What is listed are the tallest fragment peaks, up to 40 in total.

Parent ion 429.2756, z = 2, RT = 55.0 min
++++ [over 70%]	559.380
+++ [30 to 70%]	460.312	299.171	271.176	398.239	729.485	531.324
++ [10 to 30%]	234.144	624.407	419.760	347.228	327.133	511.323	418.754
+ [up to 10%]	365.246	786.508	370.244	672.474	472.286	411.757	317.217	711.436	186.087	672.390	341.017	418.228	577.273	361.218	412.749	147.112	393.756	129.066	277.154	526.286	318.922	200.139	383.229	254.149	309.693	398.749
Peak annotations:
ion	m/z
b2	129.07
y1	147.11
b3	186.09
y2	234.14
a4	271.18
b4	299.17
y3	347.23
y7 2+	365.25
a5	370.24
y8 2+	393.76
b5	398.24
y4	460.31
b6	511.32
y5	559.38
b7	624.41
b8	711.44
y7	729.49
y8	786.51
Ranking:
1. AGGLVIISK | 0.99
Chemical formula: C39H72N10O11 | Calculated mass: 856.5382 Da | Error: -1.8 ppm | Explained intensity: 75% | Observed mass: 856.537 Da | Residues the ladder does not order: none

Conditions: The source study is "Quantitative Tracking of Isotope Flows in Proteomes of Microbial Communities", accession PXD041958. Sample conditions: organism: acid mine drainage microbial community; material: biofilm; time: time point 0; setting: laboratory bioreactor, 40 °C, aerobic. Enzyme: trypsin. Measured on LTQ Orbitrap Velos (CID).